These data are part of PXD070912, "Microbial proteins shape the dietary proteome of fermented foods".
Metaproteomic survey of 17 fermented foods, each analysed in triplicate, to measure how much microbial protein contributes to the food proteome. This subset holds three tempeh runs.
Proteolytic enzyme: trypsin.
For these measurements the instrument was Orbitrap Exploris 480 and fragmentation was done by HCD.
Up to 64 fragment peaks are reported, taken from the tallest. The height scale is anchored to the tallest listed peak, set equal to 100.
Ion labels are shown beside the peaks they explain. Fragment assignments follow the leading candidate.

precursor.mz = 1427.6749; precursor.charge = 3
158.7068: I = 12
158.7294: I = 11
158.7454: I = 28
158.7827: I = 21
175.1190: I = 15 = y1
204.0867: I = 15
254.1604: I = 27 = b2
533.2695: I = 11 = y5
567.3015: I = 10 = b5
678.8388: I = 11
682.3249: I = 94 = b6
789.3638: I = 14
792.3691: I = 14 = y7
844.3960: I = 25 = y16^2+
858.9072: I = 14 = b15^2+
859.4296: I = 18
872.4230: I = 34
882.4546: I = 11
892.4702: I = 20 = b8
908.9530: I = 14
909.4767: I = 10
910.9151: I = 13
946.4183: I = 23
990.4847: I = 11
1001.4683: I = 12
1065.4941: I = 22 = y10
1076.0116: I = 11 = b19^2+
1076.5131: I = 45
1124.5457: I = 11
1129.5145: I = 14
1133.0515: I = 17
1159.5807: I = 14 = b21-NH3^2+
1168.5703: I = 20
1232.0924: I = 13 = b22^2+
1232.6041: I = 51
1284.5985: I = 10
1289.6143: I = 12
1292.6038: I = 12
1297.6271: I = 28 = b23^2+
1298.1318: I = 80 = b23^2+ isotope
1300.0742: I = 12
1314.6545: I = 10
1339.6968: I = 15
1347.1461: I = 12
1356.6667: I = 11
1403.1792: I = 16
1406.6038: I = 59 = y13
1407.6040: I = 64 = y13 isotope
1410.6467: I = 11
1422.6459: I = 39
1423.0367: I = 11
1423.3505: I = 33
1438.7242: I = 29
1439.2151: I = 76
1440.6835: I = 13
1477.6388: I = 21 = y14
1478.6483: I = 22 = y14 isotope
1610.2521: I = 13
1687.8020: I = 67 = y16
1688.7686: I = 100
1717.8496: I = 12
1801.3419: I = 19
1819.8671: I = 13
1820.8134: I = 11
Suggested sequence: RPQGQDPIKYGDVFDVYGDLAQMPIAPEDAAMMQSAEAR
Assignment confidence: 90%
Mods: none; Formula: C185H286N50O61S3; Theoretical neutral mass: 4279.9977 Da; Precursor mass error: +1.2 ppm; Share of listed intensity explained: 41%; Cleavages seen: 14 of 38; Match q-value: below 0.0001